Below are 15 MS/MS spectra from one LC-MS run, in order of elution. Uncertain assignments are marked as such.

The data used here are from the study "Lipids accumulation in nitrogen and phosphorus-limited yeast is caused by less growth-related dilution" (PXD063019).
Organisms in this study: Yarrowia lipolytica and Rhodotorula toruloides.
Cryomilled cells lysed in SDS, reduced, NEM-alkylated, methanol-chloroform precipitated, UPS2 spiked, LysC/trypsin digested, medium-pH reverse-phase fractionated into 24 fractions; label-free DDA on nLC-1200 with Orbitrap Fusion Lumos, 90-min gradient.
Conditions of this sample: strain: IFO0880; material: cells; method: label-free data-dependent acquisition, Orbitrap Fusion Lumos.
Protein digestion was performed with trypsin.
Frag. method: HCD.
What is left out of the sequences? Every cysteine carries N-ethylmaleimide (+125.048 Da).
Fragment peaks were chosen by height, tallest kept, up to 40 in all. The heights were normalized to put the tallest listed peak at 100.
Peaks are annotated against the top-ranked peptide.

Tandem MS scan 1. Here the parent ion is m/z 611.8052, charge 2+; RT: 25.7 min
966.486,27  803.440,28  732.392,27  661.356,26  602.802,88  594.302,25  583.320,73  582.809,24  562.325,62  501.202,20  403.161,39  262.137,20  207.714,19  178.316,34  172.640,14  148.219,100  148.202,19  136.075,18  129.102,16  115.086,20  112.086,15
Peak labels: y2+ +DK 262.137; y7+ 661.356; y8+ +A 732.392; y9+ +A 803.440; y10+ +Y 966.486; y1-H2O+ 129.102; b3-NH3+ 403.161; precursor-H2O++ 602.802; immonium Y 136.075
Proposed sequence: QQYAAGGTAIDK, 90%
Precursor error: -2.5 ppm

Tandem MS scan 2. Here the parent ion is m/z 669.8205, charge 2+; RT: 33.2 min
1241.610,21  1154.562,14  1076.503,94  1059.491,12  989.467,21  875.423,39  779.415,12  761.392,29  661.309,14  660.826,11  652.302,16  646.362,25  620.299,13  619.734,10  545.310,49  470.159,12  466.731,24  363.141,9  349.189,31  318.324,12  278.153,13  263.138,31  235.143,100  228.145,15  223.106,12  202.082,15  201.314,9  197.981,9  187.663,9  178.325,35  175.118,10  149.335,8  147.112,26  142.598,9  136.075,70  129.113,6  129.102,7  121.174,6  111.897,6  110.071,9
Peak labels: y1+ +K 147.112; y2+ +M 278.153; y3+ +A 349.189; y5+ +PV 545.310; y6+ +T 646.362; y7+ +D 761.392; y8+ +N 875.423; y9+ +N 989.467; y10+ +S 1076.503; b2+ +VY 263.138; y1-H2O+ 129.102; y10-NH3+ 1059.491; a2+ 235.143; precursor-H2O++ 660.826; precursor-NH3++ 661.309; SN internal 202.082; immonium Y 136.075
Proposed sequence: VYSNNDTPVAMK, 99%
Precursor error: -1.6 ppm
Protein: Elongation factor 1-gamma 1 (FGENESH: predicted gene_11.40, A0A0K3CL51)

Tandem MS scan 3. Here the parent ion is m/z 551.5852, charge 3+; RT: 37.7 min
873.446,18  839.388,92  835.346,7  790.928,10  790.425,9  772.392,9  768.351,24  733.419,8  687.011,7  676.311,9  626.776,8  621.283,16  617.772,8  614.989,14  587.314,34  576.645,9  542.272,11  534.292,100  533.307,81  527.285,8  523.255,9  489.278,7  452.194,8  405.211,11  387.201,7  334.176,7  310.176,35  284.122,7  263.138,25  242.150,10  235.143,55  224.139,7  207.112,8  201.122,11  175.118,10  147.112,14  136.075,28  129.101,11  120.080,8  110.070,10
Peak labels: no assignments
Proposed sequence: not identified

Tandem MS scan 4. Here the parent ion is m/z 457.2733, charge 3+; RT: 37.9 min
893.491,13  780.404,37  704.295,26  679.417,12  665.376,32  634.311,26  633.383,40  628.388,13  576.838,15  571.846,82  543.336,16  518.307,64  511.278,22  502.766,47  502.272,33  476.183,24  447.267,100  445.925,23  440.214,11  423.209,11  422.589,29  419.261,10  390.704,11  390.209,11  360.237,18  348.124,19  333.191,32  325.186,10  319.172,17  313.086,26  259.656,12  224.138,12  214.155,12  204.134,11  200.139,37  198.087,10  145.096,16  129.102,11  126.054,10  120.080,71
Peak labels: y2+ +GK 204.134; y7+ 679.417; y10++ +HLR 543.336; y11++ +G 571.846; y12++ +L 628.388; y12+++ 419.261; y1-H2O+ 129.102; a2+ 200.139
Proposed sequence: NLGHLRPPPIAGK, 90%
Precursor error: -0.7 ppm
Protein: DNA-directed RNA polymerase subunit (FGENESH: predicted gene_5.196, A0A0K3CE40)

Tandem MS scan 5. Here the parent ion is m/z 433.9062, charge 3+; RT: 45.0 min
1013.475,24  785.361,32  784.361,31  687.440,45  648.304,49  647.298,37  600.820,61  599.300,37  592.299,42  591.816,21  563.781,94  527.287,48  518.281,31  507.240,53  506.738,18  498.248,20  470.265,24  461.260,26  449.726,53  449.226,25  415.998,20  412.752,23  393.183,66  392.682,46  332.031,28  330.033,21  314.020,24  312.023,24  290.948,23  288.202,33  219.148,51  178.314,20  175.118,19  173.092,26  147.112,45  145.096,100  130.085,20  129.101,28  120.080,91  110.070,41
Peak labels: y1+ +K 147.112; y7+ 687.440; y8++ +H 412.752; y9++ +D 470.265; y10++ +N 527.287; y11++ +F 600.820; b7+ 785.361; b7++ 393.183; b8++ +I 449.726; y1-H2O+ 129.101; y1-NH3+ 130.085; y9-H2O++ 461.260; y10-H2O++ 518.281; y11-H2O++ 591.816; y11-NH3++ 592.299; a2+ 219.148; TA-CO internal 145.096; TA internal 173.092; immonium H 110.070; immonium F 120.080
Proposed sequence: VFNDHTAIAAIK, 99%
Precursor error: -1.2 ppm

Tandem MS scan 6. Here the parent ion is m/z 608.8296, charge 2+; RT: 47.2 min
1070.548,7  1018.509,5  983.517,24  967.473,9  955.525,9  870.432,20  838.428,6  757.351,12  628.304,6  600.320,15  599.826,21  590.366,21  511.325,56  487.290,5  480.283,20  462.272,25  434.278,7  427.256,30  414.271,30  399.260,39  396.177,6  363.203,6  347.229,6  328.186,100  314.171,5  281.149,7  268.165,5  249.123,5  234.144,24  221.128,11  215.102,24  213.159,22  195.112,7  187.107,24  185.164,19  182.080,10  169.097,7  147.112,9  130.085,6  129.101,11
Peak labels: y1+ +K 147.112; y2+ +S 234.144; y3+ +L 347.229; y8++ 487.290; b5+ 628.304; b6+ +E 757.351; b7+ +L 870.432; b8+ +L 983.517; b9+ +S 1070.548; y1-H2O+ 129.101; y1-NH3+ 130.085; a8+ 955.525; precursor-H2O++ 599.826; precursor-NH3++ 600.320
Proposed sequence: QDRIDELLSK, 99%
Precursor error: -1.0 ppm

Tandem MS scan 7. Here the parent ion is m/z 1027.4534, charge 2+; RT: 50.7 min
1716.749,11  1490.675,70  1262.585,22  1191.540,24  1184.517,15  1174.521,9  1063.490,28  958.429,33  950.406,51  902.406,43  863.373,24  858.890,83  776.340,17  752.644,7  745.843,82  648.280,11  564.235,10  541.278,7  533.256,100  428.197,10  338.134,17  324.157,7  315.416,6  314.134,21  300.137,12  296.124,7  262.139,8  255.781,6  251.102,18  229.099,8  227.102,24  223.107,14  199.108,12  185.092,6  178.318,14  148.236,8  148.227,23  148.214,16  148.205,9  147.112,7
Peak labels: y1+ +K 147.112; y2+ +D 262.139; y5+ +PSS 533.256; y6+ +D 648.280; y8+ +GA 776.340; y10+ +SS 950.406; y11+ +L 1063.490; y13+ +AQ 1262.585; y15+ +PM 1490.675; y15++ 745.843; y17++ +PE 858.890; y18++ +S 902.406; b2+ +SY 251.102; b3+ +S 338.134; b5+ +PE 564.235; b11+ 1191.540; a2+ 223.107; SP internal 185.092; PE-CO internal 199.108; PE internal 227.102; PM internal 229.099; SPE-H2O internal 296.124; PMA internal 300.137; SPE internal 314.134; PEP internal 324.157; PMAQ internal 428.197; PMAQL internal 541.278
Proposed sequence: SYSPEPMAQLSSGADPSSDK, 99%
Precursor error: -1.2 ppm

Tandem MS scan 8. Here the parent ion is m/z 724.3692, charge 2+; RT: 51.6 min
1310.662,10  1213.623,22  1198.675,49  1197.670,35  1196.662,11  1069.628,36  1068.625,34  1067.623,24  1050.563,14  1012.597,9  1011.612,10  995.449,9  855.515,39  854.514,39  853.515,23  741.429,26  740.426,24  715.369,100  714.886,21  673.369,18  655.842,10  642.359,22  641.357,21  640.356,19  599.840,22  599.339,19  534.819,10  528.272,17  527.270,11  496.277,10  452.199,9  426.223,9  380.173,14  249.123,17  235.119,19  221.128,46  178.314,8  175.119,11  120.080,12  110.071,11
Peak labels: y1+ +R 175.119; y10+ 1050.563; y11+ +Y 1213.623; y12+ +P 1310.662; y12++ 655.842; b2+ +HP 235.119; b3-H2O+ 380.173; precursor-H2O++ 715.369; immonium H 110.071; immonium F 120.080
Proposed sequence: HPYAGEVFTLGTR, 90%
Precursor error: -1.2 ppm

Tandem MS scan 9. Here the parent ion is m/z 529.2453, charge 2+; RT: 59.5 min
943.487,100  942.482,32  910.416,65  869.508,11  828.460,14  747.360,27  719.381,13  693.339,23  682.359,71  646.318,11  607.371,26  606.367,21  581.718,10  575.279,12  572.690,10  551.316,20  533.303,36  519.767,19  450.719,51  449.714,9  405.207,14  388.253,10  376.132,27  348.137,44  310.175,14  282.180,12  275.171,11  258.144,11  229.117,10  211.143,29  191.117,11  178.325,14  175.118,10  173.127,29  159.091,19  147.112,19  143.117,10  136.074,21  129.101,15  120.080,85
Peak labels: y1+ +K 147.112; y2+ +Q 275.171; y3+ +L 388.253; y4+ +Y 551.316; y5+ +M 682.359; y6+ +C 910.416; b2+ +FC 376.132; y1-H2O+ 129.101; y2-NH3+ 258.144; y4-H2O+ 533.303; a2+ 348.137; immonium F 120.080; immonium Y 136.074
Proposed sequence: FCMYLQK, 98%
Precursor error: -1.1 ppm
Protein: Uncharacterized protein (FGENESH: predicted gene_12.47, A0A0K3CS67)

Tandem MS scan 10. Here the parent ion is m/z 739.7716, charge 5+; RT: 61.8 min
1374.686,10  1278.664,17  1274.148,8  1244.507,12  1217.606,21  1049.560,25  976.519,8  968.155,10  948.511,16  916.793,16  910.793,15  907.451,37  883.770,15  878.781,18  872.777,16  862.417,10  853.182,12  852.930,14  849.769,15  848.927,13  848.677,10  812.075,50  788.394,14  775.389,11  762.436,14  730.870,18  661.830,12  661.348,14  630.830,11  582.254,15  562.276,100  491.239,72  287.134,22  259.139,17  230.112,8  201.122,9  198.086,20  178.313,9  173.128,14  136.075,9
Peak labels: y5+ 491.239; y6+ +A 562.276; y7+ +V 661.348; y8+ +N 775.389; y9+ +S 862.417; b4+ 287.134; b27+++ 883.770; b28+++ +A 907.451; b3-H2O+ 198.086; a4+ 259.139
Proposed sequence: ASGAPPDSSLHIHPTAELGENGRPTVGAISNVAGAMGR, 60%; alternatively something else, 40%

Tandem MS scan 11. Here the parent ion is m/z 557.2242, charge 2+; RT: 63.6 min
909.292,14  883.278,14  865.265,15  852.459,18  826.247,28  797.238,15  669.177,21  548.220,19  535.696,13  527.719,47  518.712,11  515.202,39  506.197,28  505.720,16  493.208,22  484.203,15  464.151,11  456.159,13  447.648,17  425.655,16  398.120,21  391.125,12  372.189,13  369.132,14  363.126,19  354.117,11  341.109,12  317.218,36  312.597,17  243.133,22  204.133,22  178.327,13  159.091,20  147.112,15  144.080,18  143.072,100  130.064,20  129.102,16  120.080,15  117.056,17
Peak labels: no assignments
Proposed sequence: no reliable match

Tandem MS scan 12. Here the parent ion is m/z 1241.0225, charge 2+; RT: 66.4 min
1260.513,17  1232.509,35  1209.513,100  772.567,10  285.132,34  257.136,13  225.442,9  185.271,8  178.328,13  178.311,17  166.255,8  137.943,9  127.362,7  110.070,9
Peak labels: y10+ 1260.513; b2+ +HF 285.132; a2+ 257.136; precursor-NH3++ 1232.509; immonium H 110.070
Proposed sequence: HFSTYLEDDISSEDIEDM[Oxidation]YR, 60%; alternatively something else, 40%

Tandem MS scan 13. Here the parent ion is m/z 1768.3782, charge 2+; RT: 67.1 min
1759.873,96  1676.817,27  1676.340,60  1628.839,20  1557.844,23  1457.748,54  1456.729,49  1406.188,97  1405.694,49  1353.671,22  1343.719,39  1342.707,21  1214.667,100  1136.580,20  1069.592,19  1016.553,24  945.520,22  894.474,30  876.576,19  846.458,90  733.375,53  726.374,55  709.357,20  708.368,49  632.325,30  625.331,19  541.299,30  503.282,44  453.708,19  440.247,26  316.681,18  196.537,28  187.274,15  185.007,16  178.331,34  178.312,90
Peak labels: y5+ 503.282; y6+ +E 632.325; y7+ +T 733.375; y8+ +L 846.458; y9+ +V 945.520; y10+ +A 1016.553; y12+ +PT 1214.667; y13+ +Q 1342.707; y14+ +D 1457.748; y30++ 1405.694; b7+ 625.331; b8+ +T 726.374; b10+ +PA 894.474; b14+ 1136.580; b8-H2O+ 708.368; b8-NH3+ 709.357; precursor-NH3++ 1759.873; PLTQT internal 541.299; y30++ isotope 1406.188
Proposed sequence: GGAPLTQTPAGGGATGTQEGQAAVDQPTAVLTEEAVGK, 90%
Precursor error: -0.6 ppm

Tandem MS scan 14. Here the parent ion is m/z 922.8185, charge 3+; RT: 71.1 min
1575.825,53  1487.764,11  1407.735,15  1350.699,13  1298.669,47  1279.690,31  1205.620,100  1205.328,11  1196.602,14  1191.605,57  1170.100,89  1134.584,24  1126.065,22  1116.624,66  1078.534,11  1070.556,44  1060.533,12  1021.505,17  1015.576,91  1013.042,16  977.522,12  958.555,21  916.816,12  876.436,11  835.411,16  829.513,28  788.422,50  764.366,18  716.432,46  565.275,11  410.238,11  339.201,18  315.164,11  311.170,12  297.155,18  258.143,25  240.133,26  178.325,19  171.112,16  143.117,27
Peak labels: y6+ 716.432; y7+ +I 829.513; y8+ +E 958.555; y9+ +G 1015.576; y10+ +T 1116.624; y11+ +Y 1279.690; y13+ +GA 1407.735; y15+ +PA 1575.825; y15++ 788.422; y18++ +HQL 977.522; y19++ +A 1013.042; b2+ +GI 171.112; b3+ +S 258.143; y23-NH3++ 1196.602; b3-H2O+ 240.133; b4-H2O+ 339.201; b5-H2O+ 410.238; a2+ 143.117; precursor-NH3+++ 916.816; PAGA internal 297.155
Proposed sequence: GISVAAQNAHQLPAGAYTGEISLQQLK at M+1, 90%

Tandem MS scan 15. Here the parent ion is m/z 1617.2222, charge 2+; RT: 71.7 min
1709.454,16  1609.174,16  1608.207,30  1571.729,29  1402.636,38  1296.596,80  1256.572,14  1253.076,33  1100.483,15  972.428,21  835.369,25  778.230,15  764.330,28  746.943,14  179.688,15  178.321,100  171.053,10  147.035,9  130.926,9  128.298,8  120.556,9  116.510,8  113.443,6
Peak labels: y7+ 764.330; y8+ +A 835.369; y9+ +H 972.428; y10+ +Q 1100.483; y12+ +GV 1256.572; y15+ +PFA 1571.729; y25++ 1253.076; y26++ +S 1296.596; y28++ +PD 1402.636; precursor-H2O++ 1608.207
Proposed sequence: [Acetyl]-MQQPDSPFQTGSASASPFAGVQHASMGQADR, 90%
Precursor error: -0.1 ppm
Protein: Proteophosphoglycan ppg4 (AAT19DRAFT_12919, A0A2T0AD28)